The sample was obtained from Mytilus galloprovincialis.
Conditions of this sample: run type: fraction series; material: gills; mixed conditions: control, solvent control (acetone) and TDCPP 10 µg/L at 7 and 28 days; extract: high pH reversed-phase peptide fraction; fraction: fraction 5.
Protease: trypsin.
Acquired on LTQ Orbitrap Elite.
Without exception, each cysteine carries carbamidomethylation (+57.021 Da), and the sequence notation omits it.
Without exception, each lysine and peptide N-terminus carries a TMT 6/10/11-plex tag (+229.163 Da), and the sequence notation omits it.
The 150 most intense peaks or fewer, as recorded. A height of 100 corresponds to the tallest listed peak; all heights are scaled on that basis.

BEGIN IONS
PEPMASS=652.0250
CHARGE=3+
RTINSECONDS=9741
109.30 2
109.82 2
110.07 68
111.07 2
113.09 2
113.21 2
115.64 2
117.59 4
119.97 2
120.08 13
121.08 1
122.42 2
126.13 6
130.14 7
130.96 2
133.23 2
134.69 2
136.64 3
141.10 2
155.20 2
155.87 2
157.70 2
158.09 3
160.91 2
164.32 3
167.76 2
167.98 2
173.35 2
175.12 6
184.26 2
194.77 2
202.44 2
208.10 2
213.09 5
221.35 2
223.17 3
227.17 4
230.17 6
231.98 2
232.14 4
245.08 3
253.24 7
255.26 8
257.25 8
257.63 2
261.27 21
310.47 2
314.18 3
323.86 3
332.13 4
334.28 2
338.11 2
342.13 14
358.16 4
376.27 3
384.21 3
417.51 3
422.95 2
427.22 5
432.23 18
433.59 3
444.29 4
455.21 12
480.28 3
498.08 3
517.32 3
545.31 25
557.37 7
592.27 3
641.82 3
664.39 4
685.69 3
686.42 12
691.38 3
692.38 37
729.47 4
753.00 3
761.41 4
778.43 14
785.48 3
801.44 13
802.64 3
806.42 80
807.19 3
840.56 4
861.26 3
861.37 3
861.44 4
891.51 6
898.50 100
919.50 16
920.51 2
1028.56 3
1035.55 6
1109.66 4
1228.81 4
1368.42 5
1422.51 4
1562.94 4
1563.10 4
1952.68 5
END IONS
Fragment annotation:
110.07	imm. H
111.07	imm. H isotope
120.08	imm. F
121.08	imm. F isotope
126.13	reporter ion
130.14	reporter ion
158.09	y1-NH3
175.12	y1
213.09	internal PD
227.17	internal II
230.17	tag ion
232.14	y2
245.08	internal DE
314.18	y3-NH3
342.13	internal PDE
358.16	internal DEI
432.23	b2
444.29	y4
455.21	internal PDEI
517.32	a3
545.31	b3
557.37	y5
664.39	a4
686.42	y6
692.38	b4
778.43	a5
801.44	y7
806.42	b5
891.51	a6
898.50	y8
919.50	b6
920.51	b6 isotope
1035.55	y9
Top candidate: SDLFNIHPDEIIVGR
Certainty: confident, 99%
Also possible: none in contention
Modified residues: only the fixed ones
Mass error: +0.5 ppm
Cleavages seen: 12 of 14
Source protein: PFL domain-containing protein (MGAL_10B084225, A0A8B6H7L8)
Residues: 56-70
Taxon: Mytilus galloprovincialis
Order not fixed by the main ion series: S1-D2, I12-V13